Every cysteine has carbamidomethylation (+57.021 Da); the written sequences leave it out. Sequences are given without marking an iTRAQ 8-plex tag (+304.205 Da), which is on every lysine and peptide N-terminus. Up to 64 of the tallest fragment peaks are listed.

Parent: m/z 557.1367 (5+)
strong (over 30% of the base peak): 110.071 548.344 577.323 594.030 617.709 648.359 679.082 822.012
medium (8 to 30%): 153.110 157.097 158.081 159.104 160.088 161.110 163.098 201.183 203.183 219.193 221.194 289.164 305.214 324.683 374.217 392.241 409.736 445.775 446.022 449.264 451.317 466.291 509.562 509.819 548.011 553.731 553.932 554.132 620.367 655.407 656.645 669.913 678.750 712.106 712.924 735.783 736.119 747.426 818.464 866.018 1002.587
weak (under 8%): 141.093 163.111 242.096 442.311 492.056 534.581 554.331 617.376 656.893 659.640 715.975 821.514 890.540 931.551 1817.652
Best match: SGQAVALAHPDKDKK (confidence 99%)
Modifications: only the fixed ones; Molecular formula: C95[13C]28H209N33[15N]4O34; Calculated monoisotopic mass: 2780.6583 Da; Explained intensity: 63%; Observed mass: 2780.647 Da; Order not shown by the fragments: P10-D11, K12-D13
Fragment assignments: 548.34 y6(3+); 679.08 y10(3+); 648.36 b4; 577.32 b3; 822.01 y6(2+); 594.03 y7(3+); 617.71 y8(3+); 110.07 Imm-H; 655.41 y9(3+); 712.11 y11(3+); 818.46 b6; 736.12 y12(3+) M+1; 1002.59 b8; 451.32 y1; 735.78 y12(3+); 620.37 a4; 747.43 b5; 449.26 b2; 553.73 p-17(5+); 392.24 b1; 305.21 whole tag; 554.13 p-17(5+) M+2; 553.93 p-17(5+) M+1; 442.31 y2(2+); 715.98 y4(2+); 890.54 y7(2+); 931.55 b7; 554.33 p-17(5+) M+3

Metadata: Derived from Phaeodactylum tricornutum. Conditions of this sample: material: cells; fraction: fraction 3. Spectra from LTQ Orbitrap Velos.